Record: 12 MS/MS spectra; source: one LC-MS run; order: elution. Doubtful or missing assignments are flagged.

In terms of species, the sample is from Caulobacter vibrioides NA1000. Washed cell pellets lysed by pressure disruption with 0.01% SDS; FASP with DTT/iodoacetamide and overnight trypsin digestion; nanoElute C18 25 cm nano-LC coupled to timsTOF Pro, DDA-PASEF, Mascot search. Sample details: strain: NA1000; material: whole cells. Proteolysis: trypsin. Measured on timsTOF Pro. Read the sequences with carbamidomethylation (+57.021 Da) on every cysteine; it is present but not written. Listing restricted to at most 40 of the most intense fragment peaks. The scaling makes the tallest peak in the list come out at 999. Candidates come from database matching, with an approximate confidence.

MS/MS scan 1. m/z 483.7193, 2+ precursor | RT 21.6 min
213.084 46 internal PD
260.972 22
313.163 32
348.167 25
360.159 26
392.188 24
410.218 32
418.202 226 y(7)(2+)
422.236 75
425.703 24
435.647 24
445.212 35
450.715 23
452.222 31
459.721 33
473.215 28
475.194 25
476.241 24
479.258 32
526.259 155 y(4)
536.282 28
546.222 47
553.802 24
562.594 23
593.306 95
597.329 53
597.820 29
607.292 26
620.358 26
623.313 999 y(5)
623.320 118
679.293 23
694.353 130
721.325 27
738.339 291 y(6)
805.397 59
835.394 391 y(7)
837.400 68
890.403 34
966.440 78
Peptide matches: {"MPDPYSTR": "confident"}
Mass error: -3.7 ppm; Intensity explained: 60%; Cleavages seen: 4 of 7; Precursor neutral mass: 965.424 Da; Order taken from the database: Y5-R8

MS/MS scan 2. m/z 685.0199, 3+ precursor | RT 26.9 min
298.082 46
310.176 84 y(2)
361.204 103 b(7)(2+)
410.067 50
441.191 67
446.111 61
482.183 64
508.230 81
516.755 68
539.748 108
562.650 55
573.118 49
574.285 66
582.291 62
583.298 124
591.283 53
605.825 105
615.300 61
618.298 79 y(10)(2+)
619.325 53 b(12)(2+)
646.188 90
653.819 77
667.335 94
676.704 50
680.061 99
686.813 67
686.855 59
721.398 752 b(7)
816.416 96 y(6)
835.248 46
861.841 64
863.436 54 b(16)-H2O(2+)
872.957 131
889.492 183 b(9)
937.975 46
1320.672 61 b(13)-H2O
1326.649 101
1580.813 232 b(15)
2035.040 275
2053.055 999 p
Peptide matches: {"RPLPAGEPAPNHTLEYYK": "fairly confident"}
Mass error: -2.4 ppm; Intensity explained: 54%; Cleavages seen: 6 of 17; Precursor neutral mass: 2052.038 Da; Order taken from the database: R1-E7, P10-H12, T13-E15, Y17-K18

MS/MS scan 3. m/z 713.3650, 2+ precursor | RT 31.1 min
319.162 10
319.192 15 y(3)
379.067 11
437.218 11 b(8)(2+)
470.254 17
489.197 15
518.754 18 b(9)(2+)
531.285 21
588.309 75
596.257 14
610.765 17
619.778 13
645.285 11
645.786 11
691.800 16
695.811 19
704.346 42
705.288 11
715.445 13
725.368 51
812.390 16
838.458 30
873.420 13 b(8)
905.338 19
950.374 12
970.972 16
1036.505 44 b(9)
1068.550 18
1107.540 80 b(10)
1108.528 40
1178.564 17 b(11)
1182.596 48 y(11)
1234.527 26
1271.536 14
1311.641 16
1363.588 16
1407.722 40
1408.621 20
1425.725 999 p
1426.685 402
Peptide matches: {"SRPAFWGAYAATK": "fairly confident"}
Mass error: -3.2 ppm; Intensity explained: 54%; Cleavages seen: 5 of 12; Precursor neutral mass: 1424.715 Da; Order taken from the database: S1-R2, P3-A8, T12-K13

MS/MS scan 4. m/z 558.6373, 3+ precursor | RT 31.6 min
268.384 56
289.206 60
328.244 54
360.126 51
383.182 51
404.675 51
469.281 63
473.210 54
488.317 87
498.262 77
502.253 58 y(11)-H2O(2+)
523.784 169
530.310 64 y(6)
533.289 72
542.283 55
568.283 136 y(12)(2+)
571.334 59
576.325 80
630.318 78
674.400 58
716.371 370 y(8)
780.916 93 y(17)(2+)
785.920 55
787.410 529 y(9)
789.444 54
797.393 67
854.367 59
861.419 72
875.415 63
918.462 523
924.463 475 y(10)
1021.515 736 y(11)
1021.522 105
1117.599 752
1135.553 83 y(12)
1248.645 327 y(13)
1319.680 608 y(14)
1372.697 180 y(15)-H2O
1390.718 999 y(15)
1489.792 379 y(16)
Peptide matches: {"LAVAALNPHAGEGGALGR": "confident"}
Mass error: -6.5 ppm; Intensity explained: 63%; Cleavages seen: 11 of 17; Precursor neutral mass: 1672.890 Da; Order taken from the database: G11-E12, G13-R18

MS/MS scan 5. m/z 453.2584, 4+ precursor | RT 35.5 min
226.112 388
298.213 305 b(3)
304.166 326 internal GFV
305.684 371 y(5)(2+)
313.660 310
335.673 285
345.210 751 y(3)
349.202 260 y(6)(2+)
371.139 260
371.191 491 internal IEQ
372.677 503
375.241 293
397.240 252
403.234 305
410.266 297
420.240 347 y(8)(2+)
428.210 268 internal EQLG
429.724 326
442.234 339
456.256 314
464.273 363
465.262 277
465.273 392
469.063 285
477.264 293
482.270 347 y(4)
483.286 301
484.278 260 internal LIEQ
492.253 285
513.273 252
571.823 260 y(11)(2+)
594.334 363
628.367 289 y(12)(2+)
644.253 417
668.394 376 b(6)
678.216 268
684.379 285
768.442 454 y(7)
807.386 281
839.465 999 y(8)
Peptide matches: {"ALIEQLGFVAASKHPTK": "confident"}
Mass error: -5.7 ppm; Intensity explained: 43%; Cleavages seen: 9 of 16; Precursor neutral mass: 1809.004 Da; Order taken from the database: A1-I3, E4-Q5, G7-V9, P15-K17

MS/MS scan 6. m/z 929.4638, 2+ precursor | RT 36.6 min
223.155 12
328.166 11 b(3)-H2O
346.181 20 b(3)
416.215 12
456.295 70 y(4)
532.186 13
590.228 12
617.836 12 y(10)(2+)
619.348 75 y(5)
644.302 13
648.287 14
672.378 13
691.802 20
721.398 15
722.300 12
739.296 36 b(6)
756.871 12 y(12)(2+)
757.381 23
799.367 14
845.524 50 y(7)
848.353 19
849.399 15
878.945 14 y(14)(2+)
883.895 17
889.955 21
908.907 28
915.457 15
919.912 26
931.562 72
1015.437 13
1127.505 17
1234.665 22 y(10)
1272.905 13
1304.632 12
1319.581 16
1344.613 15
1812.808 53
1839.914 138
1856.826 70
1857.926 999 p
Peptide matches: {"TPFYDDHHLLYPIAR": "confident"}
Mass error: -4.3 ppm; Intensity explained: 64%; Cleavages seen: 7 of 14; Precursor neutral mass: 1856.913 Da; Order taken from the database: P2-F3, Y4-D5, P12-R15

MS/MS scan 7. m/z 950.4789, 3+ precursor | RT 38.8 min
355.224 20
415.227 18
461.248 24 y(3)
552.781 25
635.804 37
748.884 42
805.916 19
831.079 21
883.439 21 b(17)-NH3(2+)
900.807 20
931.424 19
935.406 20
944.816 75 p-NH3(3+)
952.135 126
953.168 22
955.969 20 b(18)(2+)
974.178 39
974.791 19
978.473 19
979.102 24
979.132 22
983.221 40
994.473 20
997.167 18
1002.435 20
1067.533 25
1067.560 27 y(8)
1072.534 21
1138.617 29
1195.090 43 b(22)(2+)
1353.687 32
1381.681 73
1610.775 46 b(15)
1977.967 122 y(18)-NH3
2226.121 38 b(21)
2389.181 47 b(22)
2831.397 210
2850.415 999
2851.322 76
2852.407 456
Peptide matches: {"VTVDHRFDGGQGLIDTAQTTLYWQK": "tentative"}
Precursor neutral mass: 2848.415 Da

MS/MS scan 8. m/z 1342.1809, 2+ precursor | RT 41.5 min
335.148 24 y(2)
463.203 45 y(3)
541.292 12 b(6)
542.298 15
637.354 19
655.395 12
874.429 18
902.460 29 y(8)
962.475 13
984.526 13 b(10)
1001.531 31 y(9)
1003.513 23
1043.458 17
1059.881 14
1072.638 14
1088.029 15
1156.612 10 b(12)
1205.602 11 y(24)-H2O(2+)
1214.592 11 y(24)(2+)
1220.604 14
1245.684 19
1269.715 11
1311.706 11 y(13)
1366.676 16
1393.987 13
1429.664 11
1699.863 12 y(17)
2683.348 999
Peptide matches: {"IAAGEVIGCLATSEGPGVVGPATLQCR": "fairly confident"}
Mass error: +0.1 ppm; Intensity explained: 15%; Cleavages seen: 9 of 26; Precursor neutral mass: 2682.347 Da; Order taken from the database: I1-A3, G4-V6, I7-L10, A11-T12, S13-E14, G15-V18, G20-L24, C26-R27

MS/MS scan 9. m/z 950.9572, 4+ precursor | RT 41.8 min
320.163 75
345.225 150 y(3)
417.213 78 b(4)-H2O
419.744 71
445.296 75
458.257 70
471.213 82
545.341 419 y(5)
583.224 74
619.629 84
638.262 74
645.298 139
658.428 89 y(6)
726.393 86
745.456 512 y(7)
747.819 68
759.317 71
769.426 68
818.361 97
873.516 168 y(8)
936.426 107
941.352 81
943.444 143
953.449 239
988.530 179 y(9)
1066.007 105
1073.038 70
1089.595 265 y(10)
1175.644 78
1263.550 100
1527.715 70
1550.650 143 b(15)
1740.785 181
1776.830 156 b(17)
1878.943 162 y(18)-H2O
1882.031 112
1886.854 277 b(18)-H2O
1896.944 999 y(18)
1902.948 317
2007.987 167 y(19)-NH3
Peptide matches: {"YLTGSDHSWQSSGSGLLQPGAFSGQYTDQSLTVGLR": "fairly confident"}
Mass error: -2.1 ppm; Intensity explained: 58%; Cleavages seen: 10 of 35; Precursor neutral mass: 3799.800 Da; Order taken from the database: Y1-G15, P19-Y26, T32-V33, G34-R36

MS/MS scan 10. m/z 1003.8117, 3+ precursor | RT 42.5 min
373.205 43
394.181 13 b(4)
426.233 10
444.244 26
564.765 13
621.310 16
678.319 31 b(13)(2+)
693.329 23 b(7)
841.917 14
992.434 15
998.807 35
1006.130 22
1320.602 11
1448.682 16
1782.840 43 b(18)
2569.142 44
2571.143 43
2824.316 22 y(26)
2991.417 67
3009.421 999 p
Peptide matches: {"NAHATPTPAHEIDPTGATPVMAQFFEMK": "tentative"}
Precursor neutral mass: 3008.413 Da

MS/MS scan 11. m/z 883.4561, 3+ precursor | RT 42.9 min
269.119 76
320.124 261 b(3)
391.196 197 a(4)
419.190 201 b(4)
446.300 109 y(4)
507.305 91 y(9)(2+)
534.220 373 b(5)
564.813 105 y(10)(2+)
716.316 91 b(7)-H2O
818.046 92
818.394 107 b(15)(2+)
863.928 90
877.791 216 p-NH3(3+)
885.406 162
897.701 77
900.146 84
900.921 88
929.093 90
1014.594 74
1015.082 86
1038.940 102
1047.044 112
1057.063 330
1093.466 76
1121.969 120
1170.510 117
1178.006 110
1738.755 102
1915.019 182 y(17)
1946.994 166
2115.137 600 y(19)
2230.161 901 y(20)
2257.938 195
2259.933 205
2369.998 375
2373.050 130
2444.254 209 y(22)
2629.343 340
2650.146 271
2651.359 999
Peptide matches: {"FGDVDSIDIEVTTKDPDEIITVVK": "fairly confident"}
Mass error: -0.6 ppm; Intensity explained: 44%; Cleavages seen: 8 of 23; Precursor neutral mass: 2647.346 Da; Order taken from the database: F1-G2, S6-I7, D8-K14, P16-I20, T21-K24

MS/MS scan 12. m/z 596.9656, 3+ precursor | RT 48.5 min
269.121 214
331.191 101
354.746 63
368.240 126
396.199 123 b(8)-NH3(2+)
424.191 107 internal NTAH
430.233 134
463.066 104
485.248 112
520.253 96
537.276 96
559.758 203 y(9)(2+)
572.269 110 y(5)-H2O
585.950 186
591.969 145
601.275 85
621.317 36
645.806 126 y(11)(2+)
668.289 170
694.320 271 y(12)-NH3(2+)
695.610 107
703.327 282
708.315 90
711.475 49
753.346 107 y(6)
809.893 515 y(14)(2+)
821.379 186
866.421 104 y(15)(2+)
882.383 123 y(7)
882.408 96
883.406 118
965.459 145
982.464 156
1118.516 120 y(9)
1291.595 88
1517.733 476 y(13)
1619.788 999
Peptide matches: {"GITINTAHVEYETANR": "fairly confident"}
Mass error: -2.9 ppm; Intensity explained: 37%; Cleavages seen: 7 of 15; Precursor neutral mass: 1787.875 Da; Order taken from the database: I4-N5, T6-A7, H8-V9, Y11-R16